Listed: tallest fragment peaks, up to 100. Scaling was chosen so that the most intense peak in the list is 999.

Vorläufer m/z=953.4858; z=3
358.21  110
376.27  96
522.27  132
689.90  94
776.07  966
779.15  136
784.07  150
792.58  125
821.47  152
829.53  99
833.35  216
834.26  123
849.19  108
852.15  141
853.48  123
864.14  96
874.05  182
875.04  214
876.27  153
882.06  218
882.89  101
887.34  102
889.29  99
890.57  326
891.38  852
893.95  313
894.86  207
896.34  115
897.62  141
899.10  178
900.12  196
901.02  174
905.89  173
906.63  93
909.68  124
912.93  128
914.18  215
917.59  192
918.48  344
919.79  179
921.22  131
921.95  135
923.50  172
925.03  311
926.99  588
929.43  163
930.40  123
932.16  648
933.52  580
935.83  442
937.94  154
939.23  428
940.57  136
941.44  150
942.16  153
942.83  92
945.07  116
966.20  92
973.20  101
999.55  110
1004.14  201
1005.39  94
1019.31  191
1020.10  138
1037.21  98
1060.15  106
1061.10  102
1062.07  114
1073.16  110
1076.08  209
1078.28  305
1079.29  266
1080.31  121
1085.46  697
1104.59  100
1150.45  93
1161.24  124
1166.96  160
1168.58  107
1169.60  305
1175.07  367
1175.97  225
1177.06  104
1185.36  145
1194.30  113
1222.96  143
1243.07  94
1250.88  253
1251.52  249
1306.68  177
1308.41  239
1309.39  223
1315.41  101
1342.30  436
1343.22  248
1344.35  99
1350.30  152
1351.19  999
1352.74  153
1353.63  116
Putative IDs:
* (+229.16)-QMAYENLNDK(+229.16)DQELGEYLAR (prob. 99%)
Molecular formula: C118[13C]8H198N30[15N]2O41S
Intensity explained: 22%
Cleavages seen: 10 of 19
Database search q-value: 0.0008
Protein: Secretogranin-2 (SCG2, P13521)
Organism: Homo sapiens
Precursor neutral mass: 2857.436 Da
Peaks accounted for: 522.27 [y4] | 776.07 [y11++] | 833.35 [y12++ or b10++] | 852.15 [b5] | 891.38 [b11++] | 966.20 [b6] | 1004.14 [y15++] | 1019.31 [b13++] | 1076.08 [b14++] | 1078.28 [y9] | 1104.59 [b15++] | 1185.36 [y18++] | 1250.88 [y19++ or b17++] | 1308.41 [b9] | 1309.39 [b9 13C] | 1342.30 [b19++]

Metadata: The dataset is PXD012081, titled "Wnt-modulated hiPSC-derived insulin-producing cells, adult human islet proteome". Sample source (organism): Homo sapiens. Sample details: run type: fraction series; material: hiPSC-derived pancreatic endocrine cells and adult pancreatic islets (mixed in TMT pool); extract: basic pH reversed-phase peptide fraction. Protease for the digest: trypsin. For these measurements the instrument was Orbitrap Fusion and fragmentation was done by CID. Fragment m/z values are accurate only to about 0.5.